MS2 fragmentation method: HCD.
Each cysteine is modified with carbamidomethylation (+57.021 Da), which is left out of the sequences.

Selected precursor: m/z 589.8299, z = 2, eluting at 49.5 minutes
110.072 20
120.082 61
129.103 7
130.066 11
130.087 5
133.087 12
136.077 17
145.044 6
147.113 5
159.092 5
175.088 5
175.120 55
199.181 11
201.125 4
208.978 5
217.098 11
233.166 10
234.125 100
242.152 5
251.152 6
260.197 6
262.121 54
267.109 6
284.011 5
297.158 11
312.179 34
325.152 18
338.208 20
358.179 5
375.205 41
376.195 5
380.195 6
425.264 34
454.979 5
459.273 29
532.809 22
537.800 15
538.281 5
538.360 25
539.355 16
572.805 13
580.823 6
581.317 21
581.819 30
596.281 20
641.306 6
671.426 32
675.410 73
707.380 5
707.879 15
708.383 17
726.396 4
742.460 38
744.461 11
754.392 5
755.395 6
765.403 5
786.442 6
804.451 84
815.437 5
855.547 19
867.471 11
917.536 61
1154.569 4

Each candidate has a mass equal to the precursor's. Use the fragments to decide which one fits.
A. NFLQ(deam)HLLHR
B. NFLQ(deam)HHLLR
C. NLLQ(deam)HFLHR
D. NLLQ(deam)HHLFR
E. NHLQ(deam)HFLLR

(A)
The b and y ions that match come to 14 for A, 10 for B, 6 for C, 2 for D and 2 for E.

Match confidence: 99%
What each peak is: 110.072 [Imm-H], 120.082 [Imm-F], 175.120 [y1], 234.125 [a2], 251.152 [internal-HL], 262.121 [b2], 267.109 [internal-Q(deam)H], 312.179 [y2], 338.208 [y5++], 358.179 [b3-NH3], 375.205 [b3], 380.195 [internal-LQ(deam)H], 425.264 [y3], 459.273 [y7++], 532.809 [y8++], 580.823 [precursor-H2O++], 581.317 [precursor-NH3++], 581.819 [precursor-NH3++ isotope], 641.306 [b5], 675.410 [y5], 726.396 [a6], 754.392 [b6], 804.451 [y6], 867.471 [b7], 917.536 [y7]